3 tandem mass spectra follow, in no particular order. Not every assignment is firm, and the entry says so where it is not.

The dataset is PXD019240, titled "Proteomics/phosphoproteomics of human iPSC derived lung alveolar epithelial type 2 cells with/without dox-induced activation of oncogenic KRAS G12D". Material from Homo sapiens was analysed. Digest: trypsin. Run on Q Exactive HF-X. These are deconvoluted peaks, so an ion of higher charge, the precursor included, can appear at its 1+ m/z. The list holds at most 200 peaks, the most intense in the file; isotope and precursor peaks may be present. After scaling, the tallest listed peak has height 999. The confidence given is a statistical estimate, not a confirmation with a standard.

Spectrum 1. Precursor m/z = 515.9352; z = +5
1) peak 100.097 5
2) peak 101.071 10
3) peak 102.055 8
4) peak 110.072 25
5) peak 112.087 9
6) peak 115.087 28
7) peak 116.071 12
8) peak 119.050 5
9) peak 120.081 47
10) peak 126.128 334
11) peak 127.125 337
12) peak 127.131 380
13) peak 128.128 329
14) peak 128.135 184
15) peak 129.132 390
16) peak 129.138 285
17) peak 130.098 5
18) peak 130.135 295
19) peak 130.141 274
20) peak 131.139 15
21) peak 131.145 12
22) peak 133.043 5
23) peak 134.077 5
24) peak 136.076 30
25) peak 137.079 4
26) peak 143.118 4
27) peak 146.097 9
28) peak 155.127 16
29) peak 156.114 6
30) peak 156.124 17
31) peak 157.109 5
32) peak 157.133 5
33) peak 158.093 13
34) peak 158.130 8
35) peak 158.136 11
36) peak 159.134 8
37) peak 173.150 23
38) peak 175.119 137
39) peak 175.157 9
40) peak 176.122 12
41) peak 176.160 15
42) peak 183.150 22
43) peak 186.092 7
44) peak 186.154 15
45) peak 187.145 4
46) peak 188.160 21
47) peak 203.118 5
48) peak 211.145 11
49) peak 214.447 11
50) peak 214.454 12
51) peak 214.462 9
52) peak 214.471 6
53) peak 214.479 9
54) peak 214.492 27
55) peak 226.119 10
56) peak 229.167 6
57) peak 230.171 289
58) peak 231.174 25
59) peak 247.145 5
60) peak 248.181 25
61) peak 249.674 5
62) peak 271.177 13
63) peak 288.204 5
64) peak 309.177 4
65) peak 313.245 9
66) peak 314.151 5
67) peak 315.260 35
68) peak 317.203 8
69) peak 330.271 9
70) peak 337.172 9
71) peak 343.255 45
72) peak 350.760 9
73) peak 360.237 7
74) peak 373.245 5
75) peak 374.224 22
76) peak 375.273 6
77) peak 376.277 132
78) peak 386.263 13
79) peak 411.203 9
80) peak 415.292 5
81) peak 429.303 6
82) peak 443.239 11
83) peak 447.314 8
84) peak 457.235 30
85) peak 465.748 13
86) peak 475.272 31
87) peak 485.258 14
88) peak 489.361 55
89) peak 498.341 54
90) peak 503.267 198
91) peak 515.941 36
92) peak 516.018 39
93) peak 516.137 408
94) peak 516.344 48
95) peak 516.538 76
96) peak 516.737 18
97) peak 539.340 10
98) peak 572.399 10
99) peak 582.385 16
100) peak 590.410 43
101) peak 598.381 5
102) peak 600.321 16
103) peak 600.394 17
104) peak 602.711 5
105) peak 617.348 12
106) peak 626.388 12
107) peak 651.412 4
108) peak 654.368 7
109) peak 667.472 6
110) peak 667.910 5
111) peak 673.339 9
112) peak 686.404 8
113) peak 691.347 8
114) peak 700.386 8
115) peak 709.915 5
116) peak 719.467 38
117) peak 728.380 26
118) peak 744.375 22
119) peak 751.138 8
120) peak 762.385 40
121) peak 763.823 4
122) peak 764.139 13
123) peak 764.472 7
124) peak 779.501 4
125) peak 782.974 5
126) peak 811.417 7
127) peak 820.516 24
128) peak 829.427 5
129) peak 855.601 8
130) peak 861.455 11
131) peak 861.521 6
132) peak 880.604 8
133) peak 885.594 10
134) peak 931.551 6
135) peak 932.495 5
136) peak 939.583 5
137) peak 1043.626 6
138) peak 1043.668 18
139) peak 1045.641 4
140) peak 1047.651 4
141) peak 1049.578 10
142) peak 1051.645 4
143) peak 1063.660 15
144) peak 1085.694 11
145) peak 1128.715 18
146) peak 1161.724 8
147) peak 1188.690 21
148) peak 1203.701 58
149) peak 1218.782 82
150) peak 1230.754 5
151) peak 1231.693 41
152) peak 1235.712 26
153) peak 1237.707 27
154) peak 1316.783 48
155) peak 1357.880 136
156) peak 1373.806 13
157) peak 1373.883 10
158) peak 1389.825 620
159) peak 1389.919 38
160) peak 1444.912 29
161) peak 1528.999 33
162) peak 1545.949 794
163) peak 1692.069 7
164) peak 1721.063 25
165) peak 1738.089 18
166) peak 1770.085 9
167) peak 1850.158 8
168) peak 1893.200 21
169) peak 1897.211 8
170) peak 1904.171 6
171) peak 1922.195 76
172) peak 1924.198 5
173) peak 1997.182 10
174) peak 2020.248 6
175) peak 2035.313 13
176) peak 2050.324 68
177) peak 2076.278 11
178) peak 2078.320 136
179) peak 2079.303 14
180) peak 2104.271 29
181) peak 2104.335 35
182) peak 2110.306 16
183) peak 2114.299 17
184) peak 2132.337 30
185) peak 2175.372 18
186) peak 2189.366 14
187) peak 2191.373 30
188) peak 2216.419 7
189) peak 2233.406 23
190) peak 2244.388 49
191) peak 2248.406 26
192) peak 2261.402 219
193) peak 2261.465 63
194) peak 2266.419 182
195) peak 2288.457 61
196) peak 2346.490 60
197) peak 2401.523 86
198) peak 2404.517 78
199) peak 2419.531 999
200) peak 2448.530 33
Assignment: (tmt)-LK(tmt)ANK(tmt)DSLYK(tmt)PILR
Probability correct: 99%
Competing matches: none
Assigned peaks: y1+ = 175.12 | y2+ = 288.20 | y4+ = 498.34 | y4++ = 249.67 | y5+ = 855.60 | y8+ = 1218.78 | y13+ = 2233.41 | b1+ = 343.26 | b2++ = 350.76 | b4+ = 885.59 | b6+ = 1357.88 | b7+ = 1444.91 | b8++ = 779.50 | b9+ = 1721.06 | b10+ = 2078.32 | b11+ = 2175.37 | b12+ = 2288.46 | b13+ = 2401.52 | y1-H2O+ = 157.11 | y1-NH3+ = 158.09 | y2-NH3+ = 271.18 | y9-NH3+ = 1316.78 | a1+ = 315.26 | a10+ = 2050.32 | immonium R-NH3 = 112.09 | immonium Y = 136.08 | whole tag = 230.17 | tag reporter = 126.13 | tag reporter = 127.13 | tag reporter = 127.13 | tag reporter = 128.13 | tag reporter = 128.14 | tag reporter = 129.13 | tag reporter = 129.14 | tag reporter = 130.14 | tag reporter = 130.14 | tag reporter = 131.14 | tag reporter = 131.15 | immonium Y iso1 = 137.08 | y1+ iso1 = 176.12 | whole tag iso1 = 231.17

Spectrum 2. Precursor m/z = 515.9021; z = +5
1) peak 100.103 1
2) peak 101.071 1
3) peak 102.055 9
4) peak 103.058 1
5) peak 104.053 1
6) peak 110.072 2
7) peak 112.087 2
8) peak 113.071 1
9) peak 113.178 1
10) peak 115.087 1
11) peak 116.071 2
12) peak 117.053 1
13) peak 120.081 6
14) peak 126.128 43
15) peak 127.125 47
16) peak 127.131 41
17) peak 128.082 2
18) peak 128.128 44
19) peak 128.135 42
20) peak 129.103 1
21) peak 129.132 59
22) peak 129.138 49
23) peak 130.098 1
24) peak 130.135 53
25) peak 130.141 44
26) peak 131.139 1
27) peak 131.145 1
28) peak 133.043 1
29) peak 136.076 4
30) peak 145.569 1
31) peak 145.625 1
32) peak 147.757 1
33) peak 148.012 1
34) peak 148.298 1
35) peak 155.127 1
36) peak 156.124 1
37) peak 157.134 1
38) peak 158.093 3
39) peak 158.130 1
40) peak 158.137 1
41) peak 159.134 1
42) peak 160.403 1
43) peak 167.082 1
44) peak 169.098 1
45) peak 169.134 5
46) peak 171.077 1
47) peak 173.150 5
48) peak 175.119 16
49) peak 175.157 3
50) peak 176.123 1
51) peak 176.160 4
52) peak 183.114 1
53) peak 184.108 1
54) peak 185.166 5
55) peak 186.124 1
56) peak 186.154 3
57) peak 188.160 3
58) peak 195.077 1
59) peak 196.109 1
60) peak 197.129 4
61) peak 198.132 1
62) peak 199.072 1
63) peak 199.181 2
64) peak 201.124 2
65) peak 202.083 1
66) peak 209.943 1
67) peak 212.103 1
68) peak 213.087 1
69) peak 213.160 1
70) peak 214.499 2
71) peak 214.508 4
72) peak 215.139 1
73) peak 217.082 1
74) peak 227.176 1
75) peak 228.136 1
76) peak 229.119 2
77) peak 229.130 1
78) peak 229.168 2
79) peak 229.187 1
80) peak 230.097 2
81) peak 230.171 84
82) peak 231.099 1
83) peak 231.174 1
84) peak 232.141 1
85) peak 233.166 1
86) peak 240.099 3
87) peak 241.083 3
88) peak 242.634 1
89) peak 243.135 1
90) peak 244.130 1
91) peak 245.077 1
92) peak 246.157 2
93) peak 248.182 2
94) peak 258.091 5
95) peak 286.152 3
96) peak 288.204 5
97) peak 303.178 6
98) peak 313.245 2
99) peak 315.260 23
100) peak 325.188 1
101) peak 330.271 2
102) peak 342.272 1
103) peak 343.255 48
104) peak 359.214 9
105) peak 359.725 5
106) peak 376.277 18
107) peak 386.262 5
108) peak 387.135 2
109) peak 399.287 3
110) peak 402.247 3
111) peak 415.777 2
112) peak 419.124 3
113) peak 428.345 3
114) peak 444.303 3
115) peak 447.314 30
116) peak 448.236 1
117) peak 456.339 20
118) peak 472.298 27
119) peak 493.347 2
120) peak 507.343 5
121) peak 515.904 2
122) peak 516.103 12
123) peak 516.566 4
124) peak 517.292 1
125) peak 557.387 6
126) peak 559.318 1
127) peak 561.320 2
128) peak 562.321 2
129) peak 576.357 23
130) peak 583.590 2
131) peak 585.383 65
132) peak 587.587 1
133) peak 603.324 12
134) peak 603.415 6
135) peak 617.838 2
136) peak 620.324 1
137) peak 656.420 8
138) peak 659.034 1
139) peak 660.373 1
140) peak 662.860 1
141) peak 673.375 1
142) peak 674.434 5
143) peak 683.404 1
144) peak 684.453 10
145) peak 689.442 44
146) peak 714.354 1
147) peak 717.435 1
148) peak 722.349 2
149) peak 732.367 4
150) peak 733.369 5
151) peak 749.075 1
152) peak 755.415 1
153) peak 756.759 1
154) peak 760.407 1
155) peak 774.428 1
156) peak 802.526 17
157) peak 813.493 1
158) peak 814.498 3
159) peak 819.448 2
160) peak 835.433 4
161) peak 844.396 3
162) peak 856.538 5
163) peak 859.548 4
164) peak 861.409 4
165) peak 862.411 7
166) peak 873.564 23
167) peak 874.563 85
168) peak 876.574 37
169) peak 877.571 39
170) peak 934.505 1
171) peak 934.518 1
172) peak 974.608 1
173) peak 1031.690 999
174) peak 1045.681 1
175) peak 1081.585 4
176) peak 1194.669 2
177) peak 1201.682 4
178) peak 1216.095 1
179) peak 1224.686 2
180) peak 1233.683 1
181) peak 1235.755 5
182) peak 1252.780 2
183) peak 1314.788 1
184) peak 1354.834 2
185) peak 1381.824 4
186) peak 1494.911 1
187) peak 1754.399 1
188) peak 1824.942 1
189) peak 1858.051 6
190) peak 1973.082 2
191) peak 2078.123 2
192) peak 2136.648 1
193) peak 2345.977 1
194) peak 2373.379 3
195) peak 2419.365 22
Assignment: (tmt)-LPK(tmt)PSRDELFTDDK(tmt)AR
Probability correct: 60%
Competing matches: (tmt)-ILEMHPFLSLGTSRTSVTK(tmt) (5%)
The evidence is split between these peptides.
Assigned peaks (top candidate): y1+ = 175.12 | y2+ = 246.16 | y3+ = 603.42 | y4++ = 359.73 | y6+ = 934.52 | y7+ = 1081.59 | y8+ = 1194.67 | b1+ = 343.26 | b3++ = 399.29 | b7+ = 1252.78 | b8+ = 1381.82 | b9+ = 1494.91 | b12+ = 1858.05 | b13+ = 1973.08 | y1-NH3+ = 158.09 | y2-NH3+ = 229.13 | b7-NH3+ = 1235.76 | a1+ = 315.26 | p^5 = 515.90 | immonium E = 102.06 | immonium R-NH3 = 112.09 | immonium F = 120.08 | whole tag = 230.17 | tag reporter = 126.13 | tag reporter = 127.13 | tag reporter = 127.13 | tag reporter = 128.13 | tag reporter = 128.14 | tag reporter = 129.13 | tag reporter = 129.14 | tag reporter = 130.14 | tag reporter = 130.14 | tag reporter = 131.14 | tag reporter = 131.15 | immonium E iso1 = 103.06 | y1+ iso1 = 176.12 | whole tag iso1 = 231.17

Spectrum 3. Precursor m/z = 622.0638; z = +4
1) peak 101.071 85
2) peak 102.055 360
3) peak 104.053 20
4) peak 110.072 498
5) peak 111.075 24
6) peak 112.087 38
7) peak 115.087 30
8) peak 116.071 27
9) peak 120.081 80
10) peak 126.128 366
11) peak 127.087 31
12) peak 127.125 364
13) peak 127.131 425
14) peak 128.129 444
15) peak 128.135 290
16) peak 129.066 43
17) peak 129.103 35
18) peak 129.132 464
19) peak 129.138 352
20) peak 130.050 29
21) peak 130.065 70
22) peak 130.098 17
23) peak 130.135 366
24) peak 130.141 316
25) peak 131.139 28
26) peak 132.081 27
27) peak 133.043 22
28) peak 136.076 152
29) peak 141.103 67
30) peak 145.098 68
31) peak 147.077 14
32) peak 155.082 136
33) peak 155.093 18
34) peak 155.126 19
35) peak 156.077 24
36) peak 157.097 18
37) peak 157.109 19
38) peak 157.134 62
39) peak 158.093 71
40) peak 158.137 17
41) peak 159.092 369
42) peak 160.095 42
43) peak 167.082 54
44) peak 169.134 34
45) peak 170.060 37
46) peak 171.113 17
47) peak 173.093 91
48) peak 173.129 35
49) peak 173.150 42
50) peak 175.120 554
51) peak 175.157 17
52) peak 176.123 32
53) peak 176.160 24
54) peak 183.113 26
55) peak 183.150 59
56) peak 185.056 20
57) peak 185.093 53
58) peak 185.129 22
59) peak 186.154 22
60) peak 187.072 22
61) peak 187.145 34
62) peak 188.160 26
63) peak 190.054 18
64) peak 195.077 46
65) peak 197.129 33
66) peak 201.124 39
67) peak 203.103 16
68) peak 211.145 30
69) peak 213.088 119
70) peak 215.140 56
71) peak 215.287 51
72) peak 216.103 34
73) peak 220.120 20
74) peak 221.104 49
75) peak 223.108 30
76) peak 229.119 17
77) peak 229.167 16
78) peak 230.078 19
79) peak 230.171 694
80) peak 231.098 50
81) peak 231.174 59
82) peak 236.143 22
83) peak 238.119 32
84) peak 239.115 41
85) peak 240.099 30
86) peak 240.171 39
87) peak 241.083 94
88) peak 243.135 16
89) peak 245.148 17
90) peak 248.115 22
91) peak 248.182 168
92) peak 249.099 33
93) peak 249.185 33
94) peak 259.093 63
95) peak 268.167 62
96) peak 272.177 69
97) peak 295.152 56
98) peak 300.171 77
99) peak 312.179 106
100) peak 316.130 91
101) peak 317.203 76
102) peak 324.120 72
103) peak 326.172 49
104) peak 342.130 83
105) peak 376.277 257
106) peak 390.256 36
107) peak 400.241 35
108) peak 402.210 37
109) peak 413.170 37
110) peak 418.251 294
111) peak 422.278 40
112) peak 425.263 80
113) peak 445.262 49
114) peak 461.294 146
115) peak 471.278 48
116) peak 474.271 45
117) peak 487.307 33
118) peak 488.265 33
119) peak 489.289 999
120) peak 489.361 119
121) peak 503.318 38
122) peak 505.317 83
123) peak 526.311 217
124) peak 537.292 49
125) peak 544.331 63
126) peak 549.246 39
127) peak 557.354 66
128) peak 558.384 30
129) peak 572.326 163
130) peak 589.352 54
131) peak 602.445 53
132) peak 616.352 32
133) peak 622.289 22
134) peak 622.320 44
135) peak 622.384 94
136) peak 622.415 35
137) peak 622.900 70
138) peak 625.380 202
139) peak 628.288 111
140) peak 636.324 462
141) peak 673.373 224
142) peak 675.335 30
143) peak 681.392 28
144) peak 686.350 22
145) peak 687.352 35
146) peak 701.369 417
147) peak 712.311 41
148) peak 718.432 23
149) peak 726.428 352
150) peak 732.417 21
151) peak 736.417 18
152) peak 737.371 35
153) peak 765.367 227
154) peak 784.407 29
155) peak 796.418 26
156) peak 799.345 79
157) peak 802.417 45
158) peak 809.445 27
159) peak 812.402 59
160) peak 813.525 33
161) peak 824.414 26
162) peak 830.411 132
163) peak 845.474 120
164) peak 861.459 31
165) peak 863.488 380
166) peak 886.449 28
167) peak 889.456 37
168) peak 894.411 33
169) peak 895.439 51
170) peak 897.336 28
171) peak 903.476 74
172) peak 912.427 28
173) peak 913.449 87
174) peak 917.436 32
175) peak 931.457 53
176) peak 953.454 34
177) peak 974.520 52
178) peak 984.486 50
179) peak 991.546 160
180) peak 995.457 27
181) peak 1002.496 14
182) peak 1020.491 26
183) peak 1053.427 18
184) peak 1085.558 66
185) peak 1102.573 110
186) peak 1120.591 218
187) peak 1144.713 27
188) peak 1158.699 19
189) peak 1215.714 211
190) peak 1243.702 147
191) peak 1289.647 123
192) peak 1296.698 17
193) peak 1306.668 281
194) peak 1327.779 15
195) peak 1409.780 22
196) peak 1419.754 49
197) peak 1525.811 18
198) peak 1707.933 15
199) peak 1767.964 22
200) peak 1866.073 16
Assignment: (tmt)-STAM(ox)EETAIWEQHTVTLHR
Probability correct: 99%
Competing matches: none
Assigned peaks: y1+ = 175.12 | y2+ = 312.18 | y3+ = 425.26 | y4+ = 526.31 | y5+ = 625.38 | y6+ = 726.43 | y7+ = 863.49 | y8+ = 991.55 | y9+ = 1120.59 | y10+ = 1306.67 | y11+ = 1419.75 | y13++ = 796.42 | b1+ = 317.20 | b2+ = 418.25 | b3+ = 489.29 | b4+ = 636.32 | b5+ = 765.37 | b6+ = 894.41 | b7+ = 995.46 | y1-H2O+ = 157.11 | y1-NH3+ = 158.09 | y2-NH3+ = 295.15 | y7-H2O+ = 845.47 | y8-NH3+ = 974.52 | y9-H2O+ = 1102.57 | y10-NH3+ = 1289.65 | y11-H2O++ = 701.37 | b2-H2O+ = 400.24 | b3-H2O+ = 471.28 | b4-CH4SO+ = 572.33 | b6-CH4SO+ = 830.41 | b7-CH4SO+ = 931.46 | b8-CH4SO+ = 1002.50 | a2+ = 390.26 | a3+ = 461.29 | a5+ = 737.37 | internal TA-CO = 145.10 | internal TA-H2O = 155.08 | internal AI-CO = 157.13 | internal TA = 173.09 | internal TV-CO = 173.13 | internal TV-H2O = 183.11 | internal AI = 185.13 | internal TL-CO = 187.15 | internal TL-H2O = 197.13 | internal TV = 201.12 | internal ET-CO = 203.10 | internal ET-H2O = 213.09 | internal TL = 215.14 | internal HT-H2O = 221.10 | internal ET = 231.10 | internal HT = 239.12 | internal EE-H2O = 241.08 | internal EE = 259.09 | internal IW-CO = 272.18 | internal IW = 300.17 | internal WE = 316.13 | immonium Q = 101.07 | immonium E = 102.06 | immonium M = 104.05 | immonium H = 110.07 | immonium R-NH3 = 112.09 | immonium W = 159.09 | whole tag = 230.17 | tag reporter = 126.13 | tag reporter = 127.13 | tag reporter = 127.13 | tag reporter = 128.13 | tag reporter = 128.14 | tag reporter = 129.13 | tag reporter = 129.14 | tag reporter = 130.14 | tag reporter = 130.14 | tag reporter = 131.14 | immonium H iso1 = 111.08 | internal AI-CO iso1 = 158.14 | immonium W iso1 = 160.10 | y1+ iso1 = 176.12 | whole tag iso1 = 231.17